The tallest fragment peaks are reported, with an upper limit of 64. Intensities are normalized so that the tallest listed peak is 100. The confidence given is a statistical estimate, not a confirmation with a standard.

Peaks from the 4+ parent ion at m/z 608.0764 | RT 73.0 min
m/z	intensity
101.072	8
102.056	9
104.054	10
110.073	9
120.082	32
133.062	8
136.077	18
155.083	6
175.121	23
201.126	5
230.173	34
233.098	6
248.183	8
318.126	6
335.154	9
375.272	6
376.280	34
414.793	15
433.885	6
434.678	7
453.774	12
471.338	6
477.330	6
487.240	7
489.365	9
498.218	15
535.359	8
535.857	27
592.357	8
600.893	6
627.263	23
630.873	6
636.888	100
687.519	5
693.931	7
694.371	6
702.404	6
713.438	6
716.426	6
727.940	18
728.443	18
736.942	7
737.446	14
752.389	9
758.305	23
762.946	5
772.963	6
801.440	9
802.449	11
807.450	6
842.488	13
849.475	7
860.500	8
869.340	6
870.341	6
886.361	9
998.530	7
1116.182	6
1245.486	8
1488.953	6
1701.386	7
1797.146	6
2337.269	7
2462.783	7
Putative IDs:
  [TMT6plex]-IQK[TMT6plex]LESDISAQMEYC[Carbamidomethyl]R (prob. 99%)
Modifications: a TMT 6/10/11-plex tag on the N-terminus, a TMT 6/10/11-plex tag on K3 and carbamidomethylation on C15
Elemental formula: C98[13C]8H175N25[15N]2O33S2
Precursor mass error: +11.1 ppm
Source protein: Fibrinogen beta chain (Fgb, Q8K0E8)
Measured neutral mass: 2428.276 Da
Stretches of unproven order: I1-K3, S6-D7, I8-S9
Peak identities: 101.072 Q immonium; 102.056 E immonium; 104.054 M immonium; 136.077 Y immonium; 175.121 y1; 201.126 int(IS); 230.173 tag ion; 318.126 y2-NH3; 335.154 y2; 414.793 b3(2+); 434.678 y6-H2O(2+); 471.338 b4(2+); 498.218 y3; 535.857 b5(2+); 627.263 y4; 636.888 b7(2+); 727.940 b9-H2O(2+); 728.443 b9-H2O(2+) 13C; 736.942 b9(2+); 758.305 y5; 869.340 y6-NH3; 870.341 y6-NH3 13C; 886.361 y6

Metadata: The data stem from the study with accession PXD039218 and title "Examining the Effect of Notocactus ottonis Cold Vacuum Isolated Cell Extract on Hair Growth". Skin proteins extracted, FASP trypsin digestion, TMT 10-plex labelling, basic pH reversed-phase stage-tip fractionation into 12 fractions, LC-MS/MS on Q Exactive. Sample details: organism: Mus musculus; material: skin; treatment: vehicle (propylene glycol, ethanol, water); time: 1 week; fraction: 4. The protease used was trypsin. The mass spectrometer used was Q Exactive, with HCD as the fragmentation method.